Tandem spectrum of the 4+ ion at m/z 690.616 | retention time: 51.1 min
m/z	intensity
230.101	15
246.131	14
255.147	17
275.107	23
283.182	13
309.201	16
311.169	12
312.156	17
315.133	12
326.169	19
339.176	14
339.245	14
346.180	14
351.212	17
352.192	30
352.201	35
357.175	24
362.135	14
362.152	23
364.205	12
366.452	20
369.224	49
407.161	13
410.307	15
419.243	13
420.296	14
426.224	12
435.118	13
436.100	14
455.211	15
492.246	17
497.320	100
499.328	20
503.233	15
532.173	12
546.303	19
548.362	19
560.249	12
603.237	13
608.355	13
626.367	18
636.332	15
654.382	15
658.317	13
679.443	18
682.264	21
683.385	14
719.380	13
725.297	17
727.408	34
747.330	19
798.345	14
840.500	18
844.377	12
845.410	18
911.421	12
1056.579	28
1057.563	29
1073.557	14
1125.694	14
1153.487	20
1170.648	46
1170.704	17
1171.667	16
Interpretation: LGGEYAKLC(cam)C(cam)NPVKLSEITEKPPR - probable
Modified residues: carbamidomethylation on C9 and carbamidomethylation on C10
Elemental formula: C120H199N33O37S2
Intensity explained: 34%
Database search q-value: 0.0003
Protein: NAD-dependent protein deacetylase sirtuin-1 (SIRT1, Q96EB6)
Protein positions: 493-516
Neutral mass: 2758.435 Da
Order not fixed by the main ion series: L1-E4, Y5-K7, L8-L15, S16-E17, P22-R24
Fragment matches:
369.224  y3
497.320  y4
626.367  y5
727.408  y6
364.205  y6++
840.500  y7
1056.579  y9
357.175  b4
719.380  b7
255.147  y2-NH3
351.212  y3-H2O
352.201  y3-NH3
608.355  y5-H2O
311.169  int NPV
492.246  int EYAK
654.382  int PVKLSE

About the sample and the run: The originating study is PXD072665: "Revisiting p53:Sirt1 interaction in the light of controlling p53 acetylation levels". The sample comes from Homo sapiens. The study examines how the deacetylase Sirt1 binds and deacetylates the tumor suppressor p53, using recombinant proteins expressed in E. coli. Acetylated and non-acetylated p53 variants (monomeric, dimeric, tetrameric) were incubated with Sirt1 and analysed by native MS, time-resolved deacetylation LC-MS and DSBU cross-linking MS. Conditions of this sample: material: recombinant Sirt1; treatment: DSBU cross-linking; extract: AspN and trypsin digest. Enzyme used for proteolysis: trypsin.